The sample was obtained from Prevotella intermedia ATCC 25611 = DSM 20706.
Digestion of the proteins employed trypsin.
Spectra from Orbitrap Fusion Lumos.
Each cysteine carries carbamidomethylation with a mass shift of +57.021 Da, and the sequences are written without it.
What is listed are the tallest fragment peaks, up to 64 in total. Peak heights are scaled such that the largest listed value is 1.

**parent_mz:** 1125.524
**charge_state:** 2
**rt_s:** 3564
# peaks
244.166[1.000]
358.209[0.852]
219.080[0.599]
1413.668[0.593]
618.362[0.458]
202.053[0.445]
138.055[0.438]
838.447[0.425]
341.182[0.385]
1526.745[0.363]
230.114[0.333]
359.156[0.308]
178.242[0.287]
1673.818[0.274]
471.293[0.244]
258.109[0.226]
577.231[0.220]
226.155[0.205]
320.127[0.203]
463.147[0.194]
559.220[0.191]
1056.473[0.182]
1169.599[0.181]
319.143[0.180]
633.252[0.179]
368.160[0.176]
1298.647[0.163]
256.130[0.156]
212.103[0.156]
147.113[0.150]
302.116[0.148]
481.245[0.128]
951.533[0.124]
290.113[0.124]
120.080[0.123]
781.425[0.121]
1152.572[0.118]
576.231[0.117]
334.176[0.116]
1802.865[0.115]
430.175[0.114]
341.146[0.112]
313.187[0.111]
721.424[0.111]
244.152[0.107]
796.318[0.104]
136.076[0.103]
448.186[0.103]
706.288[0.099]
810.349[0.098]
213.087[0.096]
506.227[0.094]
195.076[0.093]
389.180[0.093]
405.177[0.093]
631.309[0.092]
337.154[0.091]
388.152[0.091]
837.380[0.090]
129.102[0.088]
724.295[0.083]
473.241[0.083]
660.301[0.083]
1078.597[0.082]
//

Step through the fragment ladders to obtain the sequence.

The neutral mass of the precursor (m/z 1125.524, 2+) is 2249.033 Da.

y fragments, read from the C-terminus, starting with one water and one proton (19.018):
y1 147.113: +128.095 = K
y2 244.166: +97.053 = P
y3 358.209: +114.043 = N
y4 471.293: +113.084 = L/I
y5 618.362: +147.069 = F
y6 781.425: +163.063 = Y
y7 838.447: +57.022 = G
y8 951.533: +113.086 = L/I
y ion 1169.599: +218.066 = a gap that could be A + M(+15.99), or M + S
y ion 1298.647: +129.048 = E
y ion 1413.668: +115.021 = D
y ion 1526.745: +113.077 = L/I
y ion 1673.818: +147.073 = F
y ion 1802.865: +129.047 = E
Remaining mass between the last y ion and MH+: 447.18 = an unassigned stretch

We read the b series from the N-terminus, starting from a proton (1.007):
b2 219.080: +218.073 = a gap that could be A + M(+15.99), or M + S
b3 320.127: +101.047 = T
b4 448.186: +128.059 = Q
b5 577.231: +129.045 = E
b6 724.295: +147.064 = F
b7 837.380: +113.085 = L/I

The steps fix <218.073>TQEFLDE<218.066>LGYFLNPK, where a mass stands for residues that they leave open. Each L may be isoleucine.

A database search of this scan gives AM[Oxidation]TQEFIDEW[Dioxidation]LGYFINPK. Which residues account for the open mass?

- AM[Oxidation]: calculated 218.073, observed 218.073
- W[Dioxidation]: calculated 218.069, observed 218.066
Calculated mass 2249.035 Da; observed 2249.033 Da.

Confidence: 90%
Annotation:
Imm-F: 120.08
y1-H2O: 129.10
Imm-Y: 136.08
y1: 147.11
int NP: 212.10
b2: 219.08
y2-H2O: 226.16
int TQ: 230.11
y2: 244.17
b3-CH4SO: 256.13
int QE: 258.11
b3-H2O: 302.12
b3: 320.13
int LGY: 334.18
int TQE-H2O: 341.15
y3-NH3: 341.18
y3: 358.21
int TQE: 359.16
int GYF: 368.16
int W[Dioxidation]LG: 389.18
int QEF: 405.18
b4-H2O: 430.18
b4: 448.19
int DEW[Dioxidation]: 463.15
y4: 471.29
int LGYF: 481.25
int TQEF: 506.23
b5-H2O: 559.22
int IDEW[Dioxidation]: 576.23
b5: 577.23
y5: 618.36
b6-CH4SO: 660.30
b6-H2O: 706.29
b6: 724.30
y6: 781.43
b7: 837.38
y7: 838.45
y8: 951.53
y9-NH3: 1152.57
y9: 1169.60
y10: 1298.65
y11: 1413.67
y12: 1526.75
y13: 1673.82
y14: 1802.87